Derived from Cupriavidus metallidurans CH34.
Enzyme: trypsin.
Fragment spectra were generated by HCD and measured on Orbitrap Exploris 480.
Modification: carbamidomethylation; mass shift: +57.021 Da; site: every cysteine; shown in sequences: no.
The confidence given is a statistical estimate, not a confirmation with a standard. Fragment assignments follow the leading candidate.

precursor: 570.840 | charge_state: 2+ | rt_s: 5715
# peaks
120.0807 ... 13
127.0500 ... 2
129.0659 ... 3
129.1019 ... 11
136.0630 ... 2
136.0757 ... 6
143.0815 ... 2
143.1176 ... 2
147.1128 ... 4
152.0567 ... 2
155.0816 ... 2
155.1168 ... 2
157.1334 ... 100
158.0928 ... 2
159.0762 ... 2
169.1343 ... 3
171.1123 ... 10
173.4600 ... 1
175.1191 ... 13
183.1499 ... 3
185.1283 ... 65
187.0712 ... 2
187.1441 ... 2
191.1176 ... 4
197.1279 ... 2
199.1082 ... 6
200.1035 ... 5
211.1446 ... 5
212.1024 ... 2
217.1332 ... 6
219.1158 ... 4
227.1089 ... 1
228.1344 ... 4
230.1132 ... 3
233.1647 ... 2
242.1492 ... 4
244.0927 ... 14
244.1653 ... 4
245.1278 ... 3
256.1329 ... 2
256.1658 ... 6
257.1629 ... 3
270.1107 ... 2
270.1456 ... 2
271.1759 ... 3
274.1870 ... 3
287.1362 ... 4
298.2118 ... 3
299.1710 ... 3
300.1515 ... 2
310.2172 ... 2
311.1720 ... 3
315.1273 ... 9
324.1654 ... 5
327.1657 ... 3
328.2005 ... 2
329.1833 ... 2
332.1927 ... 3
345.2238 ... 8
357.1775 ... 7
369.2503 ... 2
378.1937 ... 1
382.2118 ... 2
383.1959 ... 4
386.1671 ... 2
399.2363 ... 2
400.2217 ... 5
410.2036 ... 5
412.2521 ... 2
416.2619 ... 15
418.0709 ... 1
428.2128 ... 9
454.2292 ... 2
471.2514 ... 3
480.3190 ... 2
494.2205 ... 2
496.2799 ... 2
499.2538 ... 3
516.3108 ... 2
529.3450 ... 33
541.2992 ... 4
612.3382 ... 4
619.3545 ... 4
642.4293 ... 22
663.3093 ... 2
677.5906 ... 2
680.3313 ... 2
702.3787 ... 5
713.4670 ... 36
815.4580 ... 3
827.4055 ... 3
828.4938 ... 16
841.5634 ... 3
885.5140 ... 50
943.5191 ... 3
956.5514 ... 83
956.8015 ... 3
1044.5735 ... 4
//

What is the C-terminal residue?
Arginine (R)

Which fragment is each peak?
int AG 129.07, int AA 143.08, int AV-CO 143.12, a2 157.13, y1-NH3 158.09, int DA-CO 159.08, int AV 171.11, y1 175.12, b2 185.13, int DA 187.07, int LAG 242.15, int AGD 244.09, b3 256.17, y2-NH3 257.16, y2 274.19, int ALL 298.21, int AGDA 315.13, y3-NH3 328.20, y3 345.22, int LAGD 357.18, int ALLA 369.25, y4-NH3 399.24, a5 400.22, b5-H2O 410.20, y4 416.26, b5 428.21, b6 499.25, y5 529.35, b7 612.34, y6 642.43, y7 713.47, y8 828.49, y9 885.51, y10 956.55

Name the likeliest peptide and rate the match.
  ALAGDALLAAVR [confident, 99%]